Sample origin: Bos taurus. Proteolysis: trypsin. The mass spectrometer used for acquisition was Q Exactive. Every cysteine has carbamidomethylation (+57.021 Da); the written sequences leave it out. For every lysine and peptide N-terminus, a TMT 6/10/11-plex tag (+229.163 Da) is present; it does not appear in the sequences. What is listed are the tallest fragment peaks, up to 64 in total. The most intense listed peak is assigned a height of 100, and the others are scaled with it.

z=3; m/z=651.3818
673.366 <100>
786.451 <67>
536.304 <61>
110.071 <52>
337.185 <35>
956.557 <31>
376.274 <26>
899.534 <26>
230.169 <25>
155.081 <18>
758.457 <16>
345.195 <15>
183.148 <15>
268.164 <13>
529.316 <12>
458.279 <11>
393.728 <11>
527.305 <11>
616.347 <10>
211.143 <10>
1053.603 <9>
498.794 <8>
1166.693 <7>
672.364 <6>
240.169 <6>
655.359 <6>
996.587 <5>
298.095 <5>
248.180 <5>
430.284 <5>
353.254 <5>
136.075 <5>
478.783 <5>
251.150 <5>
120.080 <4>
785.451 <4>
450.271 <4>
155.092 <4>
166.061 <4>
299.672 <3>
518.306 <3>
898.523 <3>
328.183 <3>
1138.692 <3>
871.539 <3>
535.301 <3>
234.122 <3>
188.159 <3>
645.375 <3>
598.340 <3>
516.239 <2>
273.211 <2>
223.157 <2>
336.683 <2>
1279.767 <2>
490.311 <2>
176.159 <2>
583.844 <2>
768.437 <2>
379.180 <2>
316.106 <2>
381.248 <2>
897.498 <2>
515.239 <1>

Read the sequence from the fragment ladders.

In neutral form, the 3+ precursor at m/z 651.3818 has a mass of 1951.124 Da.

Reading the y ions from the C-terminus, with water plus a proton (19.018) as the start:
y1 376.274: +357.256 = K(+229.16)
y2 536.304: +160.030 = C(+57.02)
y 996.587: +460.283 = an unresolved gap
Whole peptide (MH+) minus the last y ion: 955.54 = an unresolved gap

b ladder from the N-terminus, baseline proton = 1.007:
b1 345.195: +344.188 = D with the terminal +229.16
b2 458.279: +113.084 = L/I
b3 529.316: +71.037 = A
b4 616.347: +87.031 = S
b5 673.366: +57.019 = G
b6 786.451: +113.085 = L/I
b7 899.534: +113.083 = L/I
b8 956.557: +57.023 = G
b9 1053.603: +97.046 = P
b10 1166.693: +113.090 = L/I
b11 1279.767: +113.074 = L/I
Difference between MH+ less water and the last b ion: 654.35 = an unresolved gap

Joining the ladders at b 1279.767 and y 536.304: 137.07 = H

Result: DIASGLIGPLIHCK, 1951.133 Da (calculated). Caveat: nothing in these steps tells L from I.

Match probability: 99%
Fragment assignments: 673.366 [b5] | 786.451 [b6] | 536.304 [y2] | 110.071 [immonium H] | 337.185 [y3^2] | 956.557 [b8] | 376.274 [y1] | 899.534 [b7] | 230.169 [intact tag] | 155.081 [int. GP] | 758.457 [a6] | 345.195 [b1] | 183.148 [int. PL-CO] | 268.164 [int. IGP] | 529.316 [b3] | 458.279 [b2] | 393.728 [y4^2] | 527.305 [y7^2] | 616.347 [b4] | 211.143 [int. PL] | 1053.603 [b9] | 498.794 [y6^2] | 1166.693 [b10] | 655.359 [b5-H2O] | 996.587 [y6] | 298.095 [int. HC] | 430.284 [a2] | 251.150 [int. IH] | 450.271 [y5^2] | 1138.692 [a10] | 871.539 [a7] | 645.375 [precursor-H2O^3] | 598.340 [b4-H2O] | 223.157 [int. IH-CO] | 1279.767 [b11] | 583.844 [y8^2] | 768.437 [b6-H2O] | 381.248 [int. LIGP]